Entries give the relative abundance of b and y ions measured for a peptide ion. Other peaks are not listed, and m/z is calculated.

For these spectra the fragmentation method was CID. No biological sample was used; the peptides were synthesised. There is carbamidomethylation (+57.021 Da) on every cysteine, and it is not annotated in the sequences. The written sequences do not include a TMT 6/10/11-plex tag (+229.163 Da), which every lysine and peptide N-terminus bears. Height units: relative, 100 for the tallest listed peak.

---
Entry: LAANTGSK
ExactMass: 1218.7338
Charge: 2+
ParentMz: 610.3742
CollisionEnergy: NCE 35
mz_array: [311.192, 343.254, 368.214, 376.276, 403.732, 414.291, 439.251, 463.308, 485.328, 520.329, 599.371, 621.377, 700.419, 735.420, 757.441, 806.457, 844.473, 877.494]
intensity_array: [1, 61, 3, 37, 4, 54, 3, 18, 43, 33, 28, 31, 31, 47, 15, 53, 17, 100]
ann: ["y4(2+)", "b1", "y5(2+)", "y1", "y6(2+)", "b2", "y7(2+)", "y2", "b3", "y3", "b4", "y4", "b5", "y5", "b6", "y6", "b7", "y7"]

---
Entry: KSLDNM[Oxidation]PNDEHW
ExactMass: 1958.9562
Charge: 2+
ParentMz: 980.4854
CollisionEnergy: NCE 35
mz_array: [342.156, 471.199, 587.428, 745.390, 787.544, 797.321, 809.911, 878.440, 902.571, 944.357, 1016.614, 1058.400, 1163.649, 1373.543, 1489.772, 1618.815]
intensity_array: [6, 12, 12, 31, 6, 25, 31, 88, 100, 12, 12, 31, 19, 6, 25, 12]
ann: ["y2", "y3", "b1", "b9(2+)", "b3", "y6", "b10(2+)", "b11(2+)", "b4", "y7", "b5", "y8", "b6", "y11", "b9", "b10"]

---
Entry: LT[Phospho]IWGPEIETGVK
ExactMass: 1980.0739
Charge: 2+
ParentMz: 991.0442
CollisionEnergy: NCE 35
mz_array: [343.254, 376.276, 475.344, 502.795, 524.268, 532.366, 579.832, 633.413, 637.352, 729.414, 762.456, 819.921, 823.432, 875.540, 880.453, 977.506, 1004.583, 1101.635, 1106.548, 1158.657, 1219.633, 1344.736, 1348.675, 1449.723, 1457.820, 1506.744, 1605.813, 1638.834]
intensity_array: [14, 35, 6, 1, 15, 13, 1, 34, 20, 16, 32, 10, 44, 35, 31, 3, 2, 59, 8, 97, 7, 100, 9, 1, 63, 1, 10, 3]
ann: ["b1", "y1", "y2", "y7(2+)", "b2", "y3", "y9(2+)", "y4", "b3", "y11(2+)", "y5", "y12(2+)", "b4", "y6", "b5", "b6", "y7", "y8", "b7", "y9", "b8", "y10", "b9", "b10", "y11", "b11", "b12", "y12"]

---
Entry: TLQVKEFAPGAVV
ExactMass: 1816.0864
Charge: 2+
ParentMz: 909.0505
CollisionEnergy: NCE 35
mz_array: [345.213, 442.266, 444.302, 513.303, 572.361, 573.840, 579.368, 652.903, 671.429, 687.403, 688.421, 736.948, 743.945, 765.458, 789.414, 800.977, 850.511, 1028.687, 1146.672, 1157.729, 1245.740, 1304.798, 1373.799, 1375.835]
intensity_array: [1, 11, 3, 3, 6, 2, 4, 29, 3, 1, 68, 3, 2, 18, 2, 73, 100, 4, 4, 3, 1, 8, 1, 28]
ann: ["y4", "y5", "b2", "y6", "b3", "y9(2+)", "b6(2+)", "b7(2+)", "b4", "y11(2+)", "b8(2+)", "b9(2+)", "y12(2+)", "b10(2+)", "y8", "b11(2+)", "b12(2+)", "b5", "y9", "b6", "y10", "b7", "y11", "b8"]